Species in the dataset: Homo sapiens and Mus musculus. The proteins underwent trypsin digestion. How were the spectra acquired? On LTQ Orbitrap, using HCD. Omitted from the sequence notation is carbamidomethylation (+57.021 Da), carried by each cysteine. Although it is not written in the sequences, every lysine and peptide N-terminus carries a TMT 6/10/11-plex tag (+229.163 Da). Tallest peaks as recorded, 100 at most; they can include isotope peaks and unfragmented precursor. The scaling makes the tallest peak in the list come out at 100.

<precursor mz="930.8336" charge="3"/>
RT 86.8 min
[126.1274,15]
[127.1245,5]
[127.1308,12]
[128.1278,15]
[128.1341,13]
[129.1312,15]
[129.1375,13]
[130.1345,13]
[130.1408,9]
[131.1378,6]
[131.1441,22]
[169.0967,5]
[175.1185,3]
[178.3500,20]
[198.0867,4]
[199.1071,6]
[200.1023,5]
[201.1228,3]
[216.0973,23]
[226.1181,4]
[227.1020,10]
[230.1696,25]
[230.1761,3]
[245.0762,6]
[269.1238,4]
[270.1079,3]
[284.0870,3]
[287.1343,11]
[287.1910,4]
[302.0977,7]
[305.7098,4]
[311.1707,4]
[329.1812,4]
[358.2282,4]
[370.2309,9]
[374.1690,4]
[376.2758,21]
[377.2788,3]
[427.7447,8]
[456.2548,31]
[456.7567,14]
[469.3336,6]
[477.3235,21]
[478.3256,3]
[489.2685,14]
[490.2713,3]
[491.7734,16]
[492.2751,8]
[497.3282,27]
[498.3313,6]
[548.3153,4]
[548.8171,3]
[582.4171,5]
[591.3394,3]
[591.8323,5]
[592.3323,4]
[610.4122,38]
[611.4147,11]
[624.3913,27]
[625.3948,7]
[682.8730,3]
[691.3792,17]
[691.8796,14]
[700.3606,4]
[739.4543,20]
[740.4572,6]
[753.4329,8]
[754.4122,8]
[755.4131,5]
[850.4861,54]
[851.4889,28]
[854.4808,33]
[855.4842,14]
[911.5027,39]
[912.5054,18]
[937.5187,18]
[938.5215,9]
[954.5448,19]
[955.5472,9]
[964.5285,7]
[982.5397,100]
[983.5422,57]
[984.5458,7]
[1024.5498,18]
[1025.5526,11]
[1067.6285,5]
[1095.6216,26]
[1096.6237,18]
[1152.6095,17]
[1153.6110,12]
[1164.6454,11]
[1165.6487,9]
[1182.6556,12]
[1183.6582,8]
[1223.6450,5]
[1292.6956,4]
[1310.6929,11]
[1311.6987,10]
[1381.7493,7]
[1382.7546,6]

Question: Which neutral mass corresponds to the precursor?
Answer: Evaluating 3 × (m/z − 1.00728) gives 2789.479 Da.

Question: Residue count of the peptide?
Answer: 24 residues.

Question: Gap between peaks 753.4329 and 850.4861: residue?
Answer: The separation is 97.0532, consistent with proline (P) at residue mass 97.0528.

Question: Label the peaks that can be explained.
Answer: tag reporter at 126.1274, tag reporter at 127.1245, tag reporter at 127.1308, tag reporter at 128.1278, tag reporter at 128.1341, tag reporter at 129.1312, tag reporter at 129.1375, tag reporter at 130.1345, tag reporter at 130.1408, tag reporter at 131.1378, tag reporter at 131.1441, internal SQ-H2O at 198.0867, internal PE-CO at 199.1071, internal QA at 200.1023, internal LS at 201.1228, internal SQ at 216.0973, internal PE at 227.1020, intact tag at 230.1696, internal ED at 245.0762, internal SQA-H2O at 269.1238, internal EDG-H2O at 284.0870, internal SQA at 287.1343, b1 at 287.1910, internal EDG at 302.0977, internal LSQ-H2O at 311.1707, internal LSQ at 329.1812, internal PEF at 374.1690, y1 at 376.2758, y1 M+1 at 377.2788, a3 at 469.3336, y2 at 477.3235, y2 M+1 at 478.3256, b3 at 497.3282, b3 M+1 at 498.3313, a4 at 582.4171, b4 at 610.4122, b4 M+1 at 611.4147, y3 at 624.3913, y3 M+1 at 625.3948, b5 at 739.4543, b5 M+1 at 740.4572, y4 at 753.4329, y5 at 850.4861, y5 M+1 at 851.4889, b6 at 854.4808, b6 M+1 at 855.4842, b7 at 911.5027, b7 M+1 at 912.5054, y6 at 937.5187, y6 M+1 at 938.5215, a8 at 954.5448, a8 M+1 at 955.5472, b8-H2O at 964.5285, b8 at 982.5397, b8 M+1 at 983.5422, b8 M+2 at 984.5458, y7 at 1024.5498, y7 M+1 at 1025.5526, a9 at 1067.6285, b9 at 1095.6216, b9 M+1 at 1096.6237, y9 at 1152.6095, y9 M+1 at 1153.6110, b10-H2O at 1164.6454, b10-H2O M+1 at 1165.6487, b10 at 1182.6556, b10 M+1 at 1183.6582, y10 at 1223.6450, b11-H2O at 1292.6956, b12 at 1381.7493, b12 M+1 at 1382.7546

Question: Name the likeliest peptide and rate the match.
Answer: GPLLEDGALSQAVSAGASSPEFTK, probability 99%

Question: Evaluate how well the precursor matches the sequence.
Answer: theoretical_mz=930.8357; error=-2.3 ppm.

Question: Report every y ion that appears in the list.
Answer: y1, y2, y3, y4, y5, y6, y7, y9 and y10.

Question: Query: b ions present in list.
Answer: b1, b3, b4, b5, b6, b7, b8, b9, b10 and b12.

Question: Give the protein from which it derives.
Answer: Protein FAM98A (FAM98A, Q8NCA5, Homo sapiens), residues 21 to 44.